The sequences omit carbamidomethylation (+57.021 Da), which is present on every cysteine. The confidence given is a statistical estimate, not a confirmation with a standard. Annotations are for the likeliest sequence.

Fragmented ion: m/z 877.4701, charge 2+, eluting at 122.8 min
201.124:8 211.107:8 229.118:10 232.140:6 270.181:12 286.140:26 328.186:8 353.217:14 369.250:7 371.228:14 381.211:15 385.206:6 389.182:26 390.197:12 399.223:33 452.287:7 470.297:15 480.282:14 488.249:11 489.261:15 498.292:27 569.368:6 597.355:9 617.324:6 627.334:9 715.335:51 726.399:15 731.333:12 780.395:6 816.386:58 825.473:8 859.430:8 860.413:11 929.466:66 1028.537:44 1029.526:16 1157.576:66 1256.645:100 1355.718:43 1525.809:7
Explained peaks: y2 at 232.140, y6 at 715.335, y7 at 816.386, y8 at 929.466, y9 at 1028.537, y10 at 1157.576, y11 at 1256.645, y12 at 1355.718, y14 at 1525.809, b2 at 229.118, b3 at 286.140, b4 at 399.223, b5 at 498.292, b6 at 597.355, b7 at 726.399, b8 at 825.473, b2-H2O at 211.107, b4-H2O at 381.211, b5-H2O at 480.282, a2 at 201.124, a4 at 371.228, a5 at 470.297, a6 at 569.368, int(VGL) at 270.181, int(VVE) at 328.186, int(VGLV) at 369.250
Matches: {"EVGLVVEVITPEQEGR": "99%"}
Elemental formula: C76H128N20O27 | Monoisotopic mass: 1752.9258 Da | Error: -0.1 ppm | Explained intensity: 81% | Species: Aquifex aeolicus | Measured neutral mass: 1752.926 Da

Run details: Biological source: Aquifex aeolicus. Sample conditions: strain: VF5; material: cells; medium: SME mineral medium with H2/CO2 and thiosulfate; time: late exponential phase; extract: soluble fraction. enzyme=trypsin. MS2 spectra: HCD, acquired on Q Exactive.